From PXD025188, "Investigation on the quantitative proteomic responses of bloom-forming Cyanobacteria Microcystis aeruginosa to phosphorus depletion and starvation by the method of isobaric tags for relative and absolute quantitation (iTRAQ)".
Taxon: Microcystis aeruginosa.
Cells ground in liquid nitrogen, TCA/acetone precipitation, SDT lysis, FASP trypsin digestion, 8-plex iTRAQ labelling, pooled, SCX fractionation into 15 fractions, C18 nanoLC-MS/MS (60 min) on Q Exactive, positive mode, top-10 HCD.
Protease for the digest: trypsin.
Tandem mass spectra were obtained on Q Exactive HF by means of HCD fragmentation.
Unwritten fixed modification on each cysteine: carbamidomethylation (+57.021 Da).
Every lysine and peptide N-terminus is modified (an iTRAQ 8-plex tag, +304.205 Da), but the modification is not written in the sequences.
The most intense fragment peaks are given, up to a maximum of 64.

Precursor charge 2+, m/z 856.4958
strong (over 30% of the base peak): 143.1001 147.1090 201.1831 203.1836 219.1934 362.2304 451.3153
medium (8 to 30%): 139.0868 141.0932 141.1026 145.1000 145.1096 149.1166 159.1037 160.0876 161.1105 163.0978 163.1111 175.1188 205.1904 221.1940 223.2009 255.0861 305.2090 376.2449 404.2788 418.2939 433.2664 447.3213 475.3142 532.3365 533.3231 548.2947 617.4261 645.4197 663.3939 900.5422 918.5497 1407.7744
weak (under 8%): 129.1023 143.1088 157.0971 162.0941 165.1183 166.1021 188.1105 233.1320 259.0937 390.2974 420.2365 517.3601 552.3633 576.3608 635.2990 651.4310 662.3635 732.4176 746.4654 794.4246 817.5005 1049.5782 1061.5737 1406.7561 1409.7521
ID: GIGITATMPDK 0.99
Precursor mass error: -1.7 ppm
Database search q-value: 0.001
Protein match: DUF3352 domain-containing protein (MAE_15980, B0JV86)
Residues whose order the peaks leave open: P9-D10
Annotation: 305.2090 cleaved tag; 362.2304 b1; 447.3213 a2; 451.3153 y1; 475.3142 b2; 532.3365 b3; 617.4261 a4; 645.4197 b4; 663.3939 y3; 746.4654 b5; 794.4246 y4; 817.5005 b6; 900.5422 b7-18; 918.5497 b7; 1049.5782 b8